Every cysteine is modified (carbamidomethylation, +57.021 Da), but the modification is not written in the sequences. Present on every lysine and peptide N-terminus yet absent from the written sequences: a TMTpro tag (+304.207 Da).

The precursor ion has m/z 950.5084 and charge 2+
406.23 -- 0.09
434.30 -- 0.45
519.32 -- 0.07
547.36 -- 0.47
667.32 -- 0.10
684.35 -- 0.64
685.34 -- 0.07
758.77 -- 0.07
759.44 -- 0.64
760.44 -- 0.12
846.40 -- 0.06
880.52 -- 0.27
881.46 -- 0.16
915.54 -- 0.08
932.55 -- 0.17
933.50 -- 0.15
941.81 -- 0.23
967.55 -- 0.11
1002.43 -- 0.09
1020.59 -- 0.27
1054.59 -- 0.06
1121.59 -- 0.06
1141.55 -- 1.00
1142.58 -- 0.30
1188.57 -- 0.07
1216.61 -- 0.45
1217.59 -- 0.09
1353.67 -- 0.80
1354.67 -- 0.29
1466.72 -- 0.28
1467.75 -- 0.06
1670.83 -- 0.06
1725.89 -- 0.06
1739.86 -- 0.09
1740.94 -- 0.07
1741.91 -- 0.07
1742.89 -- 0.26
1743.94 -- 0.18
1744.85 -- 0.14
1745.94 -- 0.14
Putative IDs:
1) ELPDSSSPVPANNIR | 0.99
Chemical formula: C75[13C]7H135N21[15N]2O28
Calculated mass: 1899.0022 Da
Precursor error: +0.0 ppm
Intensity explained: 85%
Bond coverage: 8 of 14
Protein: Poly(A) polymerase gamma (PAPOLG, Q9BWT3)
Residues the ladder does not order: P3-D4, P8-V9, P10-I14
Assignments: 684.35 is y6 | 880.52 is y8 | 967.55 is y9 | 1054.59 is y10 | 1141.55 is y11 | 1353.67 is y13 | 1466.72 is y14 | 434.30 is b1 | 547.36 is b2 | 759.44 is b4 | 846.40 is b5 | 933.50 is b6 | 1020.59 is b7 | 1216.61 is b9 | 1725.89 is b14 | 667.32 is y6-17 | 915.54 is b6-18 | 1002.43 is b7-18 | 406.23 is a1 | 519.32 is a2 | 1188.57 is a9 | 941.81 is p-18^2 | 685.34 is y6 isotope | 760.44 is b4 isotope | 881.46 is y8 isotope | 1142.58 is y11 isotope | 1217.59 is b9 isotope | 1354.67 is y13 isotope | 1467.75 is y14 isotope

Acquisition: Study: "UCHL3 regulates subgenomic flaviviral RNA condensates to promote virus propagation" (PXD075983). Organism(s): Homo sapiens. Protease used: trypsin. Tandem mass spectra were obtained on Q Exactive HF by means of CID fragmentation. The fragment scans are low resolution (about ±0.5 m/z).